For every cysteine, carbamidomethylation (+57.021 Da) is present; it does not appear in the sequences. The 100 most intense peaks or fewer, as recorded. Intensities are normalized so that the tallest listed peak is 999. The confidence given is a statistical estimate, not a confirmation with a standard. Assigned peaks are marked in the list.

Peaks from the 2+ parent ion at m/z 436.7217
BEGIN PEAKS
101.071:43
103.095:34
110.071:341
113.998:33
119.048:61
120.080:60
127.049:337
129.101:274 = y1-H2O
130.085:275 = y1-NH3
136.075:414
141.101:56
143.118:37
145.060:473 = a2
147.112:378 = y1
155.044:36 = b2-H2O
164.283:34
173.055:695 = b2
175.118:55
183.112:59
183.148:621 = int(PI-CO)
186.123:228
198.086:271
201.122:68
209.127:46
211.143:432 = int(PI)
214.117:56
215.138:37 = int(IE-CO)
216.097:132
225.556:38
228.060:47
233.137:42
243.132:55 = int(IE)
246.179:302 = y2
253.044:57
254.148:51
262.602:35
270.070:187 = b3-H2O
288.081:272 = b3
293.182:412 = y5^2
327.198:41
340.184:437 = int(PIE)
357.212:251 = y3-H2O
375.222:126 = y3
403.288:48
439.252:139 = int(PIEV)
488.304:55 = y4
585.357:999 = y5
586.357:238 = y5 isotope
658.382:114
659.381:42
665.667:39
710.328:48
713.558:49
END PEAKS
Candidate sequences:
#1 DGDPIEVK (secure, 99%)
Error: +0.2 ppm
Explained intensity: 69%
Protein match: Transmembrane 9 superfamily member (Bm7573, A0A0H5S4N7)
Location: 36-43
Precursor neutral mass: 871.429 Da
Order not shown by the fragments: D1-G2

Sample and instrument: The sample originates from Brugia malayi. Sample conditions: material: whole worms; time: adult female; treatment: PNGase F deglycosylation in 18O water; extract: total tryptic peptides (no enrichment). Proteins were subjected to digestion with trypsin. Spectra were recorded on Q Exactive using HCD fragmentation.